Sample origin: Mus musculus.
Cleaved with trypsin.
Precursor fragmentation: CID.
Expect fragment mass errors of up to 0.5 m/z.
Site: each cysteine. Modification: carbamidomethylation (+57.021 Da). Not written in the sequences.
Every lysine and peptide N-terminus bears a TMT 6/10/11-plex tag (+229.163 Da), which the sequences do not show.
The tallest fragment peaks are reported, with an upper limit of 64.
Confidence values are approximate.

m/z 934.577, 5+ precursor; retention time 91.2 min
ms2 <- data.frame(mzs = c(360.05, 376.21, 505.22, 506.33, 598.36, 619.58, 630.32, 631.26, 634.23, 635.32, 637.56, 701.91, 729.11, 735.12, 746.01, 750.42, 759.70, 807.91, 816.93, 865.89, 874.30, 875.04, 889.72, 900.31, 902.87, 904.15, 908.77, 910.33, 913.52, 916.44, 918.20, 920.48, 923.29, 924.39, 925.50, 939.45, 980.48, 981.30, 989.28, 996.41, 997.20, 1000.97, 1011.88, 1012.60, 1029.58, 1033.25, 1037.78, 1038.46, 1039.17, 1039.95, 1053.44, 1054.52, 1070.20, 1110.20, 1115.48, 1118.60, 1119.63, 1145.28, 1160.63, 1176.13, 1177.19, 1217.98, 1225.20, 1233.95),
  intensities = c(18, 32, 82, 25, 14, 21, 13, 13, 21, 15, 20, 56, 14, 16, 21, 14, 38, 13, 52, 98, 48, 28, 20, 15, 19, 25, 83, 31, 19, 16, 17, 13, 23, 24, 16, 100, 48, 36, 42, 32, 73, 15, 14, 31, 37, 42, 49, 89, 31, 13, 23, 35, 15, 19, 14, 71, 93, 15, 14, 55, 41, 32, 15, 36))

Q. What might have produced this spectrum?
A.
* VKLDEDDEDDDEDDEDDEDDDDDDFDEEETEEK	99%

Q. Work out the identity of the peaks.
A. 376.21 (y1+), 505.22 (y2+), 506.33 (y2+ 13C), 619.58 (y8++), 634.23 (y3+), 637.56 (b7++), 701.91 (b8++), 750.42 (y10++ or b9-H2O++), 759.70 (b9++), 807.91 (y11++ or b10-H2O++), 816.93 (b10++), 980.48 (y14++), 996.41 (b13++), 1118.60 (b15++), 1176.13 (b16++), 1233.95 (b17++)

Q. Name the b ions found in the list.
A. b7, b8, b9, b10, b13, b15, b16 and b17.

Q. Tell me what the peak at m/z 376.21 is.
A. The signal at m/z 376.21 corresponds to y1+, namely the last residue (K), charge 1+.

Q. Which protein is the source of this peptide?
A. Nucleophosmin (Npm1, Q61937), residues 156 to 188.

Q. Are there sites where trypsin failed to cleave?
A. Total missed: 1 (after K2).